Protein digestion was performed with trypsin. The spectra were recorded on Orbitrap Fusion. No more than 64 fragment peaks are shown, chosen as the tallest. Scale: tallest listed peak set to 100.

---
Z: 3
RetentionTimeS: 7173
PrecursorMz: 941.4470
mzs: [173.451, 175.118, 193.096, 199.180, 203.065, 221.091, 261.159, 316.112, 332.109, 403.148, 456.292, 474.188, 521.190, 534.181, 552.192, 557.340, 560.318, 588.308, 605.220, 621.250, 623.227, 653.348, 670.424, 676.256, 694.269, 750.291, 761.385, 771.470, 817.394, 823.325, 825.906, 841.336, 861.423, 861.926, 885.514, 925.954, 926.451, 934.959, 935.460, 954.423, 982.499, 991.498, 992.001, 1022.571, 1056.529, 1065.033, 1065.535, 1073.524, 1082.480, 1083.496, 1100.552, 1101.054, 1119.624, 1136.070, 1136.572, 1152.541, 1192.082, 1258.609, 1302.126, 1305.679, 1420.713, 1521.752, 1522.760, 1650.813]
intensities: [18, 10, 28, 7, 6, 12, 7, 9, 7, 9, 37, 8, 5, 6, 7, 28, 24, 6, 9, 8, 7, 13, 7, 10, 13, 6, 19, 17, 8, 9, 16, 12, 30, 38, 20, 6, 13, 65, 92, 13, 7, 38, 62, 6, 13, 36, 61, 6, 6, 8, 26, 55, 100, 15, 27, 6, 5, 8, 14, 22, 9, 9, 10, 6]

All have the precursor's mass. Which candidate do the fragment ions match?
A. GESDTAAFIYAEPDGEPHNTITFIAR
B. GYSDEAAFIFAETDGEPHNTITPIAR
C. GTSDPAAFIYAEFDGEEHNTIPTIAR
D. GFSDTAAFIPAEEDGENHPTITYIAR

B, sequence GYSDEAAFIFAETDGEPHNTITPIAR. The number of matched b and y ions is 1 for A, 28 for B, 6 for C and 1 for D.

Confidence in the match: 99%
Matched peaks:
y1	175.118
y4	456.292
y5	557.340
y6	670.424
y7	771.470
y8	885.514
y9	1022.571
y10	1119.624
y10²⁺	560.318
y12	1305.679
y12²⁺	653.348
y13	1420.713
y14	1521.752
y14²⁺	761.385
y15	1650.813
y15²⁺	825.906
y16²⁺	861.423
y17²⁺	934.959
y18²⁺	991.498
y19²⁺	1065.033
y20²⁺	1100.552
y21²⁺	1136.070
b2	221.091
b5	552.192
b6	623.227
b7	694.269
b8	841.336
b9	954.423
y15-NH3²⁺	817.394
y17-H2O²⁺	925.954
y17-NH3²⁺	926.451
y18-H2O²⁺	982.499
y19-NH3²⁺	1056.529
y22-NH3²⁺	1192.082
b5-H2O	534.181
b6-H2O	605.220
b7-H2O	676.256
b8-H2O	823.325
a2	193.096
internal SD	203.065
internal FI	261.159
internal DEA	316.112
internal SDE	332.109
internal SDEA	403.148
y16²⁺ M+1	861.926
y17²⁺ M+1	935.460
y18²⁺ M+1	992.001
y19²⁺ M+1	1065.535
y20²⁺ M+1	1101.054
y21²⁺ M+1	1136.572
y14 M+1	1522.760